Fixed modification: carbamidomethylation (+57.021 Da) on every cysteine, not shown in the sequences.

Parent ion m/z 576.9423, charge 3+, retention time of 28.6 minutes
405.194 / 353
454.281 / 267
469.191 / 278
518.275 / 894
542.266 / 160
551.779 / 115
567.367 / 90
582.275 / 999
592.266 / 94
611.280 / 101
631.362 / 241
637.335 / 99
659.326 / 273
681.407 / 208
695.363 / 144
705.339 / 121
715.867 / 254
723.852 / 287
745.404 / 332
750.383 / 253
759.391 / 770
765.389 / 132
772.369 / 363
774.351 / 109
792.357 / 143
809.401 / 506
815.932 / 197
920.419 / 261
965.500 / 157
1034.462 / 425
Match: SKNPDSYQNILM[+15.9949]M[+15.9949]R
Reliability: 0.90
Mods: oxidation on M12 and oxidation on M13; Formula: C71H117N21O25S2; Monoisotopic mass: 1727.7971 Da; Explained intensity: 57%
Marked peaks: 582.275 = y4, 518.275 = y4-64, 809.401 = y6, 1034.462 = b9, 405.194 = y3-64, 745.404 = y6-64, 469.191 = y3, 920.419 = b8, 631.362 = y5-64, 542.266 = b5, 695.363 = y5, 792.357 = b7, 774.351 = b7-18, 611.280 = b6-18

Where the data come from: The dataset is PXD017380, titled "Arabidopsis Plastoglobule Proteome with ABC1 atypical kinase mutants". Biological source: Arabidopsis thaliana. Sample details: strain: Col-0; time: 2.5 weeks growth; medium: soil, 16 hour photoperiod. Enzyme used for proteolysis: trypsin. Measured on Q Exactive.